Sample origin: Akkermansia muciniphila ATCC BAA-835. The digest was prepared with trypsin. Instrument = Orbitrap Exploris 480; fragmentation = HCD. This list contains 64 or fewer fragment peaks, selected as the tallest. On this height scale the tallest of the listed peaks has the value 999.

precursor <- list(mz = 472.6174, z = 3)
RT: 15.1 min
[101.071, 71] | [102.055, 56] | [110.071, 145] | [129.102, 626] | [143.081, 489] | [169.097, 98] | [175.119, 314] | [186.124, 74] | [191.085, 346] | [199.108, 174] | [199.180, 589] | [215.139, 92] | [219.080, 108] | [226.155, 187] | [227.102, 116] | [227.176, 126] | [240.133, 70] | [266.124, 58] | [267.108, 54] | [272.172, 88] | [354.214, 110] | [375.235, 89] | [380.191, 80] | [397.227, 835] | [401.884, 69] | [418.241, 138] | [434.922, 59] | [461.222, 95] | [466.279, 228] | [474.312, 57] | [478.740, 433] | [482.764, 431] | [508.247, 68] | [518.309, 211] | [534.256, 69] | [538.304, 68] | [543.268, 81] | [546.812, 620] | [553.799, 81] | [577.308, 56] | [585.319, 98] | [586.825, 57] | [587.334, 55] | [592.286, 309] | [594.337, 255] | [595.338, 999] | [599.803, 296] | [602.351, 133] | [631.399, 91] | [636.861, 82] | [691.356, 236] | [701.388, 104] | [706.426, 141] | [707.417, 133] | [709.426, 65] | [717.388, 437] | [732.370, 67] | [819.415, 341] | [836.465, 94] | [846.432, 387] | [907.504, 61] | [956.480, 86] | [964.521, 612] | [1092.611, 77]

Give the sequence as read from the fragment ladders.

Precursor m/z 472.6174, charge 3+, neutral mass 1414.830 Da.

y-ion ladder, read starting at the C-terminus, from H2O plus a proton (19.018):
y1 175.119: +156.101 = R
y3 466.279: +291.160 = a mass that would fit K + Y
y4 594.337: +128.058 = Q
y5 707.417: +113.080 = L/I
y6 836.465: +129.048 = E
y7 907.504: +71.039 = A
y8 964.521: +57.017 = G
y9 1092.611: +128.090 = K
Last y -> MH+ (whole peptide): 323.23 = a gap, not read here

The b ladder begins at 1.007 (a proton) and is read from the N-terminus:
b2 227.176: +226.169 = a gap consistent with L/I + L/I
b(n) 709.426: +482.250 = a gap, not read here

b 227.176 plus y 1092.611 differs from the neutral mass plus two protons by 97.06 = P

So far the sequence reads {226.169}PKGAELQ{291.160}R, with masses in place of the unread parts. L = Leu or Ile.

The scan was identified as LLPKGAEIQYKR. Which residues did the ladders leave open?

Gap 226.169 -> LL (226.168)
Gap 291.160 -> YK (291.158)
Whole peptide: calculated 1414.830 Da, measured 1414.830.

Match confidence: confident, 99%
Ion assignments: 101.071 = immonium Q; 102.055 = immonium E; 175.119 = y1; 199.180 = a2; 227.176 = b2; 354.214 = y5^2; 397.227 = y10^3; 434.922 = y11^3; 466.279 = y3; 482.764 = y8^2; 534.256 = int. EIQY; 538.304 = y9-17^2; 546.812 = y9^2; 577.308 = y4-17; 586.825 = y10-17^2; 594.337 = y4; 595.338 = y10^2; 707.417 = y5; 709.426 = b7; 836.465 = y6; 907.504 = y7; 964.521 = y8; 1092.611 = y9